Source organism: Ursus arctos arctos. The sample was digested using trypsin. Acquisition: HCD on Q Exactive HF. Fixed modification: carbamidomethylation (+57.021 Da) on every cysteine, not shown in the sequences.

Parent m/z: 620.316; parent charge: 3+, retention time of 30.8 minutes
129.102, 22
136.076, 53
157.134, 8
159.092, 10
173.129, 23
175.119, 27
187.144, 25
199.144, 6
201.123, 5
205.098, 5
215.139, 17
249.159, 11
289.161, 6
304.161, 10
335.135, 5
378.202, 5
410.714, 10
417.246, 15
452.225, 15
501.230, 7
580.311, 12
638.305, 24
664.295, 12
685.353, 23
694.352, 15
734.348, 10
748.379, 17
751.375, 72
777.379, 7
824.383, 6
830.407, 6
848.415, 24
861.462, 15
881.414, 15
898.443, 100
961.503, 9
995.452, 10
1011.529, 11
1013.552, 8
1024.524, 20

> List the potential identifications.
ALKEQDYIFGNYIER (99%)

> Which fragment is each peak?
136.076 (immonium Y) | 157.134 (a2) | 175.119 (y1) | 205.098 (int FG) | 304.161 (y2) | 335.135 (int GNY) | 417.246 (y3) | 501.230 (int KEQD) | 580.311 (y4) | 685.353 (b6) | 694.352 (y5) | 734.348 (y6-NH3) | 751.375 (y6) | 830.407 (b7-H2O) | 848.415 (b7) | 881.414 (y7-NH3) | 898.443 (y7) | 961.503 (b8) | 1011.529 (y8)
Likely also present: EDGGGWWYNR (2+, m/z 620.26): 289.161 (y2) | 452.225 (y3) | 638.305 (y4) | 824.383 (y5) | 995.452 (y8)